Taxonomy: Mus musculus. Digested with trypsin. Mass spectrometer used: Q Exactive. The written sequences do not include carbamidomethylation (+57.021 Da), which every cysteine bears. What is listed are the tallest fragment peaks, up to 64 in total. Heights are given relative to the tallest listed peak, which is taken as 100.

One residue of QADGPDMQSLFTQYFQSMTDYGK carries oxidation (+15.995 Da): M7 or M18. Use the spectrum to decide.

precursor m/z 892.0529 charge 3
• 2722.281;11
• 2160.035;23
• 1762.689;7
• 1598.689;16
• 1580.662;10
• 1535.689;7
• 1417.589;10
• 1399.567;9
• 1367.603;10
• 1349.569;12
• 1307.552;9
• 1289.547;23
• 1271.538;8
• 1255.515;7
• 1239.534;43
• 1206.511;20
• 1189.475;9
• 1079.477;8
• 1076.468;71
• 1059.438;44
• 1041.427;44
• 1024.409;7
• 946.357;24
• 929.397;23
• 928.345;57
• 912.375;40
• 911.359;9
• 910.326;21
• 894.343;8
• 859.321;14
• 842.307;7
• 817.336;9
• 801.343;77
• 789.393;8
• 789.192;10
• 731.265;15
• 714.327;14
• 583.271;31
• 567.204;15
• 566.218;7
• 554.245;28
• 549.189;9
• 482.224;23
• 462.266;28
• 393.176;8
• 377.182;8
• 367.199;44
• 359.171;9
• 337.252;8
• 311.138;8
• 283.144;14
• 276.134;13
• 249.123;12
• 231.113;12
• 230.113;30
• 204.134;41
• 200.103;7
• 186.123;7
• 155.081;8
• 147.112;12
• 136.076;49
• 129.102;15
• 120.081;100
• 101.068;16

The modified site is M7, giving QADGPDM(+15.99)QSLFTQYFQSMTDYGK. On the basis of y7 at 801.343, b10 at 1059.438 and y9 at 1076.468, the site that fits is M7, not M18.

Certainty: 0.99
Fragment ions: 120.081 = Imm-F; 801.343 = y7; 1076.468 = y9; 928.345 = b9-H2O; 136.076 = Imm-Y; 367.199 = y3; 1041.427 = b10-H2O; 1059.438 = b10; 1239.534 = y10; 204.134 = y2; 912.375 = y8-NH3; 583.271 = y5; 230.113 = int TQ; 946.357 = b9; 929.397 = y8; 1289.547 = b12-H2O; 482.224 = y4; 1206.511 = b11; 1598.689 = b14; 731.265 = b7; 129.102 = y1-H2O; 567.204 = b6-NH3; 859.321 = b8; 283.144 = int YF-CO; 276.134 = int FQ; 231.113 = int FT-H2O; 249.123 = int FT; 147.112 = y1; 1349.569 = y11-H2O; 1417.589 = b13-H2O; 1367.603 = y11; 1580.662 = b14-H2O; 1189.475 = b11-NH3; 1307.552 = b12; 359.171 = int FTQ-H2O; 377.182 = int FTQ; 311.138 = int YF; 393.176 = int TQY; 155.081 = int GP; 200.103 = b2; 566.218 = b6-H2O; 186.123 = y2-H2O